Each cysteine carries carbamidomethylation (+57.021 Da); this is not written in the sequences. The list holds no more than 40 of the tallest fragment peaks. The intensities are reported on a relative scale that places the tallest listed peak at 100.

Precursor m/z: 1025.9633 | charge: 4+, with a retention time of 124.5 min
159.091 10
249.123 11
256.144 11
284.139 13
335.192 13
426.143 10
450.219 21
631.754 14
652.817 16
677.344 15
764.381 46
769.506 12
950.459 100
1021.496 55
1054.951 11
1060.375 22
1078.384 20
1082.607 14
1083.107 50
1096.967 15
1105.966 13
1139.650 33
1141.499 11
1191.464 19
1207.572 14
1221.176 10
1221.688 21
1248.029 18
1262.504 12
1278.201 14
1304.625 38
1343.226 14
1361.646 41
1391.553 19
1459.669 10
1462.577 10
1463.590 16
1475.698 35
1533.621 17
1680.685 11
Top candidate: no confident match
Precursor neutral mass: 4099.824 Da

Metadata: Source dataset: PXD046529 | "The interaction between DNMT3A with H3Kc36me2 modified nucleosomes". In terms of species, the sample is from Homo sapiens. Cross-linking mass spectrometry of recombinant DNMT3A1 (residues 1-427) bound to H3Kc36me2-modified nucleosomes, to map the interfaces between the methyltransferase and the nucleosome. All runs come from one cross-linked complex and are repeat injections or replicates, with no condition groups. The proteins underwent trypsin digestion. Mass spectrometer used: Orbitrap Fusion Lumos.